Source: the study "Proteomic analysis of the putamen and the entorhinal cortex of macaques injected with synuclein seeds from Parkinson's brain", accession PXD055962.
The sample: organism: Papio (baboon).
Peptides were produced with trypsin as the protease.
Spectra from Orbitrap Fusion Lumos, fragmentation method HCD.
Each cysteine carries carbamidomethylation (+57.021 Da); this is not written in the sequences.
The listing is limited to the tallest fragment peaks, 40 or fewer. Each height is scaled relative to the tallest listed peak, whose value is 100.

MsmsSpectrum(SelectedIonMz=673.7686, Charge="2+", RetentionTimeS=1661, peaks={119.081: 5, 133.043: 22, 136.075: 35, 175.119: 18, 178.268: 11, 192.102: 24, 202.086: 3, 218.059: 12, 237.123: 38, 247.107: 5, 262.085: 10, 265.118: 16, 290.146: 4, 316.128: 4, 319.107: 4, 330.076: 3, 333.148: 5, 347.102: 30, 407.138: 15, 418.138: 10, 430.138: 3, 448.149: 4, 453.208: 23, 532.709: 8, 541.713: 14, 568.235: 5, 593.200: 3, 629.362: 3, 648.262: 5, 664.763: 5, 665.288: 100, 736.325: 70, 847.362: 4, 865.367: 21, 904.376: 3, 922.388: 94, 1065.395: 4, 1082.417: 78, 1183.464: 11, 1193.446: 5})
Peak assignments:
133.04,C(cam) immonium
136.08,Y immonium
175.12,y1+
218.06,internal-CG
237.12,a2+
247.11,b2-H2O+
262.09,internal-TC
265.12,b2+
290.15,y2+
319.11,internal-TCG
333.15,y5++
347.10,internal-CGE
407.14,b3-H2O+
418.14,internal-CGEA
448.15,internal-TCGE
453.21,y3+
532.71,y9-H2O++
541.71,y9++
568.24,y4+
593.20,b5-H2O+
648.26,y5-NH3+
664.76,precursor-H2O++
665.29,y5+
736.33,y6+
847.36,y7-H2O+
865.37,y7+
904.38,y8-H2O+
922.39,y8+
1065.40,y9-NH3+
1082.42,y9+
1183.46,y10+
Proposed peptide: YTCGEAPDYDR
Probability: 99%
Modified residues: only the fixed ones
Molecular formula: C56H79N15O22S
Monoisotopic mass: 1345.5245 Da
Precursor error: -1.4 ppm
Backbone bonds with an ion: 10 of 10
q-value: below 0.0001
Neutral mass: 1345.523 Da
Order not shown by the fragments: none